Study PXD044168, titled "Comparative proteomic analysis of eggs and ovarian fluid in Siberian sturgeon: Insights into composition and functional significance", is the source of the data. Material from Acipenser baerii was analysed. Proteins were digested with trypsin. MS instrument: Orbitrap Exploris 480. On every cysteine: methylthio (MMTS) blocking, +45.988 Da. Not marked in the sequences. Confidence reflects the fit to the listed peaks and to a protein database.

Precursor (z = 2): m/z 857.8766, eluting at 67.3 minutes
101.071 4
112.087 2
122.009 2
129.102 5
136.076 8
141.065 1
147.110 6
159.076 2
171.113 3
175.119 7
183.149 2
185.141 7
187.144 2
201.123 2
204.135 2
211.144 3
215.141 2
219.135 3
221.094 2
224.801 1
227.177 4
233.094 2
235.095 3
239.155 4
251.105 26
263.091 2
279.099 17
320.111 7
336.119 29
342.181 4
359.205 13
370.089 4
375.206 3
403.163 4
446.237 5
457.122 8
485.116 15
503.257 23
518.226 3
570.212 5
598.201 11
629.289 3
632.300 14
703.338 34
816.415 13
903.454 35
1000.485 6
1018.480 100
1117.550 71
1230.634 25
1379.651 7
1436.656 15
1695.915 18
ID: DYGCLVDSLAEGSPSR - almost certain
Modifications: only the fixed ones; Formula: C70H111N19O27S2; Precursor error: +2.8 ppm; Backbone bonds with an ion: 13 of 15; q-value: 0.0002; Source protein: Zona pellucida sperm-binding protein 3 (AOXY_G29613, A0AAD8FTQ6); Protein positions: 324-339; Order not shown by the fragments: D1-Y2, P14-S15
Assignments:
175.119 → y1
359.205 → y3
446.237 → y4
503.257 → y5
632.300 → y6
703.338 → y7
816.415 → y8
903.454 → y9
1018.480 → y10
1117.550 → y11
1230.634 → y12
1436.656 → y14
279.099 → b2
336.119 → b3
485.116 → b4
598.201 → b5
342.181 → y3-NH3
251.105 → a2
457.122 → a4
201.123 → internal-SL
221.094 → internal-YG
235.095 → internal-CL-CO
263.091 → internal-CL
320.111 → internal-GCL
370.089 → internal-YGC
112.087 → R-NH3 immonium
136.076 → Y immonium